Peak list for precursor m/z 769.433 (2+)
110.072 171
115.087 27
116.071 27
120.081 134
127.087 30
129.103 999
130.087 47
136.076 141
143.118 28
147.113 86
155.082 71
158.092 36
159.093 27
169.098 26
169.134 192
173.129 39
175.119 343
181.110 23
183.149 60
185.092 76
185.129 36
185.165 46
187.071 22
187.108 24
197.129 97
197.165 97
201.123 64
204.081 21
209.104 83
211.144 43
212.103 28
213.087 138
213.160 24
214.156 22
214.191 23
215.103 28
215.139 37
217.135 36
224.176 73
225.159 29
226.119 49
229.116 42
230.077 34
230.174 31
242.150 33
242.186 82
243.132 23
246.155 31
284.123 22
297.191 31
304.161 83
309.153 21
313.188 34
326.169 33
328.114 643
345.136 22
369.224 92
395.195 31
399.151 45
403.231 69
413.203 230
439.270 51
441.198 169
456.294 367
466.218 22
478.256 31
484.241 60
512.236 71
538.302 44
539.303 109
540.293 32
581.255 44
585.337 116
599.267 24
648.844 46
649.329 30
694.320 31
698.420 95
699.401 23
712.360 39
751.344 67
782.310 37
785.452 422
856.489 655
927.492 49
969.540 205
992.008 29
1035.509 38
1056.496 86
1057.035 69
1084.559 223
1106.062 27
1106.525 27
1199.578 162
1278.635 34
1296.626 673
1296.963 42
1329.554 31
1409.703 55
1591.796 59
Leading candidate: KLPDDIASIEPLAR, probability 99%
Modifications: none | Molecular formula: C68H116N18O22 | Theoretical neutral mass: 1536.8512 Da | Backbone bonds with an ion: 8 of 13 | Precursor neutral mass: 1536.851 Da | Residues the ladder does not order: K1-L2, P3-I6, P11-L12
Peak labels:
158.092,y1-NH3
175.119,y1
214.191,a2
224.176,b2-H2O
225.159,b2-NH3
242.186,b2
246.155,y2
326.169,LPD internal
328.114,PDD internal
439.270,y4-NH3
441.198,LPDD internal
456.294,y4
512.236,PDDIA internal
585.337,y5
599.267,PDDIAS internal
648.844,y12 2+
698.420,y6
785.452,y7
856.489,y8

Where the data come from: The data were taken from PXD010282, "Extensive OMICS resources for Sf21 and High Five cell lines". Species listed for the study: Spodoptera frugiperda and Trichoplusia ni. The sample: strain: Sf21; material: cells; extract: tryptic peptides, high pH reversed-phase prefractionated; method: MaxQuant Andromeda peak list, HCD FTMS. Proteolysis was carried out with trypsin. The software merged each recognised isotope cluster into one peak at charge 1.